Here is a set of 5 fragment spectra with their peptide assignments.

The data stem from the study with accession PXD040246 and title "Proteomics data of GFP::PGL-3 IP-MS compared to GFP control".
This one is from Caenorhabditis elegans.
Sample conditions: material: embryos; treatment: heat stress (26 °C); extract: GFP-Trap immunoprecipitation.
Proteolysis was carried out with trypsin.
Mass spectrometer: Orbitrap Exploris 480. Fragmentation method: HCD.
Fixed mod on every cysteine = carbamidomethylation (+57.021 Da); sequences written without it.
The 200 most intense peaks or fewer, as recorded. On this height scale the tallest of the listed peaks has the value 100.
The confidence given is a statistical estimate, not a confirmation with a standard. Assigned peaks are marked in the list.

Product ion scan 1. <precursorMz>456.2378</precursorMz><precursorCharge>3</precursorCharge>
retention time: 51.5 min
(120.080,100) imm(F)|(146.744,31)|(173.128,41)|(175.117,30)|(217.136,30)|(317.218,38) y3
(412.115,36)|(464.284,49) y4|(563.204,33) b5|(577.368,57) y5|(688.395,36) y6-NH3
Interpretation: FNADDVQLFGIK
Reliability: 90%
PTMs: none | Elemental formula: C63H95N15O19 | Error: -0.9 ppm | Cleavages seen: 4 of 11 | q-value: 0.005

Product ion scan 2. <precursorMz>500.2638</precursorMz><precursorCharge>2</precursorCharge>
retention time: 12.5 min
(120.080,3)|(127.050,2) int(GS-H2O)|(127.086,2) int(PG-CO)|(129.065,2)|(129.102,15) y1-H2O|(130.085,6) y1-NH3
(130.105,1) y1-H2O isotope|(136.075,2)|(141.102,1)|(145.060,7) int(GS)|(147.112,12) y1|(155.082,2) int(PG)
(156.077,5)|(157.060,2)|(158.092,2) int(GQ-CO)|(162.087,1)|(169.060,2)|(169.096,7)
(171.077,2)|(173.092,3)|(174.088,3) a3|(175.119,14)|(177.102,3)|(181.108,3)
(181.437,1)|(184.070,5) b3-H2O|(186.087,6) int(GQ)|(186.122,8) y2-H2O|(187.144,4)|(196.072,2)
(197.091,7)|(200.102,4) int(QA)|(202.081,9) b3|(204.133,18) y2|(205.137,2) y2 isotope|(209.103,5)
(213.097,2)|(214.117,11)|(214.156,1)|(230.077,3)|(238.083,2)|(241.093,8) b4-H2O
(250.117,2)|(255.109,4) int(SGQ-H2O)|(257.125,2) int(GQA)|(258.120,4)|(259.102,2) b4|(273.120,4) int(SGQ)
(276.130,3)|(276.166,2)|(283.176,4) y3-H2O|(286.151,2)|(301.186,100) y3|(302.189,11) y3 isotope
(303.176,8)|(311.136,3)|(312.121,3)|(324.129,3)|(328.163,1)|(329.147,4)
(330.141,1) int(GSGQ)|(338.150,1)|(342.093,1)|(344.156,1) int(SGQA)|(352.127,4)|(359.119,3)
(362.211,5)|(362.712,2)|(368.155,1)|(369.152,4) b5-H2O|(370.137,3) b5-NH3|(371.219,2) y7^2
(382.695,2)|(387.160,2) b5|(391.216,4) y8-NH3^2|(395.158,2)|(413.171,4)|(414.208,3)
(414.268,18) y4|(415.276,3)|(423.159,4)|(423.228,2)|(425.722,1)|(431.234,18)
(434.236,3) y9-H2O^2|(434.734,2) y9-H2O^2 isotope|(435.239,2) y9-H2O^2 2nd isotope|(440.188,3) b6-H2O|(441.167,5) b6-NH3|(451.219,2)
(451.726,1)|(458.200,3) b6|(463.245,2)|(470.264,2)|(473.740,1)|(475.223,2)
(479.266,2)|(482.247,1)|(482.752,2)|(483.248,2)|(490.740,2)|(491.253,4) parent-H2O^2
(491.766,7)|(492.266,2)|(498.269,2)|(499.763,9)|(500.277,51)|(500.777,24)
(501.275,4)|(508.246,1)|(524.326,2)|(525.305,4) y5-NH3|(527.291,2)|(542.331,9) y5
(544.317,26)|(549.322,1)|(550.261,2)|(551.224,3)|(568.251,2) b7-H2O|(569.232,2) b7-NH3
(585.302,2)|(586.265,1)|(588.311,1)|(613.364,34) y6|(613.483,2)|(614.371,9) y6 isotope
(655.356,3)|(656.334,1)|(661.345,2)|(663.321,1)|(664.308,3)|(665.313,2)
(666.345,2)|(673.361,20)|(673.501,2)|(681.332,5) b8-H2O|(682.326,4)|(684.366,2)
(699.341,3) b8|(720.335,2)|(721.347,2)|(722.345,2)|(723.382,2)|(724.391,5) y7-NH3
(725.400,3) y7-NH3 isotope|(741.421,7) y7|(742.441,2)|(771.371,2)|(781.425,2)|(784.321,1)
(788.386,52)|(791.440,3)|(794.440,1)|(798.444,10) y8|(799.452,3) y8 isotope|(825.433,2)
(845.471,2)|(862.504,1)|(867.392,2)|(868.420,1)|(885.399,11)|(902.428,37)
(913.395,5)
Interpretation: GGSGQAQLPGK
Reliability: 99%
PTMs: none | Elemental formula: C41H70N14O15 | Error: -1.5 ppm | Cleavages seen: 8 of 10 | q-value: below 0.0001

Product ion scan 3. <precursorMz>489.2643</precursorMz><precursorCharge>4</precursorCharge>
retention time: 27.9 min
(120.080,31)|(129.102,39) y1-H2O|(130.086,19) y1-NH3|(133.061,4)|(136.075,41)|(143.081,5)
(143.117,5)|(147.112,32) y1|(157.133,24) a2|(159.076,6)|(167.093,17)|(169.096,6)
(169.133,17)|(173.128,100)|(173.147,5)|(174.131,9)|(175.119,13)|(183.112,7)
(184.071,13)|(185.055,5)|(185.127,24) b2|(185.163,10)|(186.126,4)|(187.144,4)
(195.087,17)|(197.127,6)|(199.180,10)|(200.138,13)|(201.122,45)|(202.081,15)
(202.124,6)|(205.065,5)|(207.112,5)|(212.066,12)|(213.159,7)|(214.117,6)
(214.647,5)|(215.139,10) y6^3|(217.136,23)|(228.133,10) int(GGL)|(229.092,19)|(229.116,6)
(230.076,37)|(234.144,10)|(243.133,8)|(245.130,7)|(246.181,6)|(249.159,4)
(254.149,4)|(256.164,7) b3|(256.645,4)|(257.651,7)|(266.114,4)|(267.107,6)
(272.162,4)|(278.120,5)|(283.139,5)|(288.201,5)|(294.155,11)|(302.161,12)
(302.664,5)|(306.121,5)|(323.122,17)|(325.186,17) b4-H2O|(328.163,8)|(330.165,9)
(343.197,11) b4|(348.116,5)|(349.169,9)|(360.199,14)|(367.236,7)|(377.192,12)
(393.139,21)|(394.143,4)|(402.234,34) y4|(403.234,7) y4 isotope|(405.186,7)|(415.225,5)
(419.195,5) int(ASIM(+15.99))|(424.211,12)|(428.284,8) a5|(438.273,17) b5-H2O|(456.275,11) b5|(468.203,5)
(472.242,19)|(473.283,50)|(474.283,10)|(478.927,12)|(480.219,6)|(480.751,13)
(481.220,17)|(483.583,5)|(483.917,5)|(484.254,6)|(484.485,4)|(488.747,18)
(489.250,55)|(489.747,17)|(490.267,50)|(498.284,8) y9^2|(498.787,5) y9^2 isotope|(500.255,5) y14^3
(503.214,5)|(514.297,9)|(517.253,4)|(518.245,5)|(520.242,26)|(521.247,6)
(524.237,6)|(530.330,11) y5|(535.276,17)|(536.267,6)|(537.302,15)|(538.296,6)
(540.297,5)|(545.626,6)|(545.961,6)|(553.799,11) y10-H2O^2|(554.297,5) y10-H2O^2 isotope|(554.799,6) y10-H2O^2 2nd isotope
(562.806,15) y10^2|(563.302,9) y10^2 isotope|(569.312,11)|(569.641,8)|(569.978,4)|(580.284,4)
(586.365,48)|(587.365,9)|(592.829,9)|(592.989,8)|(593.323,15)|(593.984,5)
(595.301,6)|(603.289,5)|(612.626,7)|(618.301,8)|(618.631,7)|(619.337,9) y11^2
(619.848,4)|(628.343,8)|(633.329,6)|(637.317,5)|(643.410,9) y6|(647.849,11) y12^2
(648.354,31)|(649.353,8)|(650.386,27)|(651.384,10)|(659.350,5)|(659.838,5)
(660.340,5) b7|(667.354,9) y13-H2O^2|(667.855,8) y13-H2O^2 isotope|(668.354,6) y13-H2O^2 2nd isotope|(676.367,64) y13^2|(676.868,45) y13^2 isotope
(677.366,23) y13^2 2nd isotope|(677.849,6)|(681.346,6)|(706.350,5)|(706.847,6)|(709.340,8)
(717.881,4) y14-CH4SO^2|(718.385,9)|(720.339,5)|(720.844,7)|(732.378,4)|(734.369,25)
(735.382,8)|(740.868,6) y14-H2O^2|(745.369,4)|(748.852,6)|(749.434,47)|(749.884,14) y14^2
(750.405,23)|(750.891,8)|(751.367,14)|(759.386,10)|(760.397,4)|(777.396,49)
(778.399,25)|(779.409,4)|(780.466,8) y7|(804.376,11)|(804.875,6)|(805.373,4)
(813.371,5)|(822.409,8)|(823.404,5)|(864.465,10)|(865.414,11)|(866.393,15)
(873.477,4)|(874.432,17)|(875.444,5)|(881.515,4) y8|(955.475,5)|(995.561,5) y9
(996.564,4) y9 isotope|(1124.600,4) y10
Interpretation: LAASIM(+15.99)GGLENTHIKPGTK
Reliability: 99%
PTMs: oxidation on M6 | Elemental formula: C84H144N24O27S | Error: -3.7 ppm | Cleavages seen: 15 of 18 | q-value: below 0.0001

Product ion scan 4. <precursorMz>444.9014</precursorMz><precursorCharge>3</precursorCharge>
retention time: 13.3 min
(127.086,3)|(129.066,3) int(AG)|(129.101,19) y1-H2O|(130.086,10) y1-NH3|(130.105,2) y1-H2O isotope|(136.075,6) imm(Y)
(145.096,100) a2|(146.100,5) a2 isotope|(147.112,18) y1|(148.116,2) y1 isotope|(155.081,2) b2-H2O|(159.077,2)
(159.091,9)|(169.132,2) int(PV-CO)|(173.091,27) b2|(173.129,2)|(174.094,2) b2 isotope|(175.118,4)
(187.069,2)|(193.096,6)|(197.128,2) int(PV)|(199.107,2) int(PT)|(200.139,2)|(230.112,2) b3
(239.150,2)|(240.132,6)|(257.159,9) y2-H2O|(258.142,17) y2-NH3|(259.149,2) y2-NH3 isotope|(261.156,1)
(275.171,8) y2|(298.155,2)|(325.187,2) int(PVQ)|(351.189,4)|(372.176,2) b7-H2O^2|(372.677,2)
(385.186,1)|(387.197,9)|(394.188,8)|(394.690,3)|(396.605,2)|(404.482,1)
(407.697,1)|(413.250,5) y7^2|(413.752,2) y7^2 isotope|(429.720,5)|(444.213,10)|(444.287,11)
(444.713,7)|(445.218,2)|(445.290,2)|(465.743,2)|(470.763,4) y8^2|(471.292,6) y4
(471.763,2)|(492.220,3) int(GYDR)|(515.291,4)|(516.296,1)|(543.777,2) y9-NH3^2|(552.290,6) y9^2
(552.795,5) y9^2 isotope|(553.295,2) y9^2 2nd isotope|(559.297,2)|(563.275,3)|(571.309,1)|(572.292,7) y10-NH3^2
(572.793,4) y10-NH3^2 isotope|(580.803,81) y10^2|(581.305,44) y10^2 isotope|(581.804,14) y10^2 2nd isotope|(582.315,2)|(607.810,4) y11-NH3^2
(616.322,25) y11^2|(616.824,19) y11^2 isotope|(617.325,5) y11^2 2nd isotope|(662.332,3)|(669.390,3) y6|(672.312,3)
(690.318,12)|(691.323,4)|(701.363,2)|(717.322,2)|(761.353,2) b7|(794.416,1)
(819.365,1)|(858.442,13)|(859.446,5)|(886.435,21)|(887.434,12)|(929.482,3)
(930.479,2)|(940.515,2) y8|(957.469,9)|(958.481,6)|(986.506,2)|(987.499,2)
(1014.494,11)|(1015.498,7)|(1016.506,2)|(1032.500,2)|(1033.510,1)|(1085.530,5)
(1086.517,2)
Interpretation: TAGYDRPTPVQK
Reliability: 99%
PTMs: none | Elemental formula: C58H93N17O19 | Error: -0.7 ppm | Cleavages seen: 10 of 11 | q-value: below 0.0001

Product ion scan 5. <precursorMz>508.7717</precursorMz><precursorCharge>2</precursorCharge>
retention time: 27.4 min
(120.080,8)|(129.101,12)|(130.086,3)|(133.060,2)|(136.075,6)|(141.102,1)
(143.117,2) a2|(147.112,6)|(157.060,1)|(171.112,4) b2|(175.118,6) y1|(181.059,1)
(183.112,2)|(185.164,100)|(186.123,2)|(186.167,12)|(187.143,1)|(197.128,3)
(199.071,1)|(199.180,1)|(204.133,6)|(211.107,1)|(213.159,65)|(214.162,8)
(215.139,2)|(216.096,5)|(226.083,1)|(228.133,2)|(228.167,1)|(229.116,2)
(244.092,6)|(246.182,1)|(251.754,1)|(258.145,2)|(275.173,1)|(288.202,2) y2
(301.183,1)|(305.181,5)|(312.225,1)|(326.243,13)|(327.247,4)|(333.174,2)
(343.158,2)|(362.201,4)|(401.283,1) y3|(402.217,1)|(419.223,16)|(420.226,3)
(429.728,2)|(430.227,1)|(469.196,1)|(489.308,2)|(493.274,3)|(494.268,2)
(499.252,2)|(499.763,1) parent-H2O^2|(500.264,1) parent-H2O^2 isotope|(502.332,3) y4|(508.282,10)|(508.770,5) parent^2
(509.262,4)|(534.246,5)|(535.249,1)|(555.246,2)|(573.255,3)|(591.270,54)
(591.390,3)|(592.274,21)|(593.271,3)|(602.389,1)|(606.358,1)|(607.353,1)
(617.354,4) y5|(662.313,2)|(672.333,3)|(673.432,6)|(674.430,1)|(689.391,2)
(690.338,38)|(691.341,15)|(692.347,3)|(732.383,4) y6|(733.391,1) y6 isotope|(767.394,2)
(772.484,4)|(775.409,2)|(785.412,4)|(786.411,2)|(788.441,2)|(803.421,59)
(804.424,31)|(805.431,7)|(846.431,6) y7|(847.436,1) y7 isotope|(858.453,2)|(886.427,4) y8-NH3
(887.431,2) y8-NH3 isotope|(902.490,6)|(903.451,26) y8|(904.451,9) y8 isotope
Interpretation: IGNDDTLLR
Reliability: 90%
PTMs: none | Elemental formula: C42H73N13O16 | Error: -1.0 ppm | Cleavages seen: 8 of 8 | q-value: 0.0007